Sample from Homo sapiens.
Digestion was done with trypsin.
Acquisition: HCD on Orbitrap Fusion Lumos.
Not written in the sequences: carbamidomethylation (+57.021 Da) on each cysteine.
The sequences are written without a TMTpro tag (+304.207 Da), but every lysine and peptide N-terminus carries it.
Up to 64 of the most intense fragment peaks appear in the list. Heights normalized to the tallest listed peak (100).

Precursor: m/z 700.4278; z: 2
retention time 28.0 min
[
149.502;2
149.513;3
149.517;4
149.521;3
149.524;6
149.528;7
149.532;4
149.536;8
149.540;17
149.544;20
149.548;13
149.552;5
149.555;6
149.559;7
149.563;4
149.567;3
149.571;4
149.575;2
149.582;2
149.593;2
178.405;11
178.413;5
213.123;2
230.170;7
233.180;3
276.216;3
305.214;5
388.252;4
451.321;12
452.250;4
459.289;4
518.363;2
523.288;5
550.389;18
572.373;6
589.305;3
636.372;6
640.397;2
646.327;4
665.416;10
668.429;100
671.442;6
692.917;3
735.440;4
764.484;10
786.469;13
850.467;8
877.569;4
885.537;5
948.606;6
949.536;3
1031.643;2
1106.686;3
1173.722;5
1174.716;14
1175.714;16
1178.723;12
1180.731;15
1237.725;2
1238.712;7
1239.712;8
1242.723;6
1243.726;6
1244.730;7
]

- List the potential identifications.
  {"M[Oxidation]AIVDVK": "very strong"}

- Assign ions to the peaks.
  451.321 [y1 +K], 550.389 [y2 +V], 665.416 [y3 +D], 764.484 [y4 +V], 877.569 [y5 +I], 948.606 [y6 +A], 452.250 [b1 +M[Oxidation]], 523.288 [b2 +A], 636.372 [b3 +I], 735.440 [b4 +V], 850.467 [b5 +D], 949.536 [b6 +V], 459.289 [b2-CH4SO], 572.373 [b3-CH4SO], 671.442 [b4-CH4SO], 786.469 [b5-CH4SO], 885.537 [b6-CH4SO], 668.429 [precursor-CH4SO^2+], 305.214 [whole tag]

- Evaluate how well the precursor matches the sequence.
  m/z calculated: 700.4274. Resulting error: +0.6 ppm.

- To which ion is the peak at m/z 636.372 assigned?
  m/z 636.372: b3, the first 3 residues (MAI), charge 1+.

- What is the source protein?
  Alpha-2-macroglobulin (A2M, P01023), residues 1378 to 1384 (shared; other genes: 1).